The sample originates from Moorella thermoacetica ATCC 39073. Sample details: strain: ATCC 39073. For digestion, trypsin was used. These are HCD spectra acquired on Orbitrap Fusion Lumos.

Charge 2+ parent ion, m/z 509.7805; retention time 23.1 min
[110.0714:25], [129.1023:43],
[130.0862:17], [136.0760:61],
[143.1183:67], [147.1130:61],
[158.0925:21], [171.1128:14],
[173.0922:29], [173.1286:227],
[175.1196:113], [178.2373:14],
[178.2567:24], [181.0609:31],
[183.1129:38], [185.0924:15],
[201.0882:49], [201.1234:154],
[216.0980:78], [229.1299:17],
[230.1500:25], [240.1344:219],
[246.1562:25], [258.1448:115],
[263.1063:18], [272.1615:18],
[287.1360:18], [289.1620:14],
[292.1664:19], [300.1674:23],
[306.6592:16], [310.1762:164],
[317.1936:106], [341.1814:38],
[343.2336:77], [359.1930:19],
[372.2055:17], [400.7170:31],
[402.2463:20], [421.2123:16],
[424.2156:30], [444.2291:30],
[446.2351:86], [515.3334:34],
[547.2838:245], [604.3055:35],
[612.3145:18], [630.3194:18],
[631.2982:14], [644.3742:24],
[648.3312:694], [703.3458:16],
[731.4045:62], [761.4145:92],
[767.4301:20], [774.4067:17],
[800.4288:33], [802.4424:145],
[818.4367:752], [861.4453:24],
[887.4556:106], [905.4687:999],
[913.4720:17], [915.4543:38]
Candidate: ISGLTTEAAR
Posterior probability: 99%
Other possibilities: -
PTMs: none | Chemical formula: C42H75N13O16 | Error: +1.0 ppm | Explained intensity: 78% | Backbone bonds with an ion: 9 of 9 | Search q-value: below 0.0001 | Precursor neutral mass: 1017.546 Da | Order not shown by the fragments: none
Assigned peaks: GL-CO internal at 143.1183, y1-NH3 at 158.0925, GL internal at 171.1128, EA-CO internal at 173.0922, a2 at 173.1286, y1 at 175.1196, b2-H2O at 183.1129, EA internal at 201.0882, b2 at 201.1234, y2-NH3 at 229.1299, a3 at 230.1500, b3-H2O at 240.1344, y2 at 246.1562, b3 at 258.1448, GLT internal at 272.1615, y3-NH3 at 300.1674, y3 at 317.1936, SGLT internal at 359.1930, y7-H2O 2+ at 372.2055, y8-H2O 2+ at 400.7170, y9-H2O 2+ at 444.2291, y4 at 446.2351, y5 at 547.2838, y6-H2O at 630.3194, y6-NH3 at 631.2982, y6 at 648.3312, y7 at 761.4145, y8-H2O at 800.4288, y8 at 818.4367, y9-H2O at 887.4556, y9 at 905.4687
Further peaks fit a co-eluting peptide: SQASEIINR, charge 2, m/z 509.27; its peaks: b2 at 216.0980, b3 at 287.1360, y2 at 289.1620, y3 at 402.2463, y4 at 515.3334, y5 at 644.3742, y6 at 731.4045, y7 at 802.4424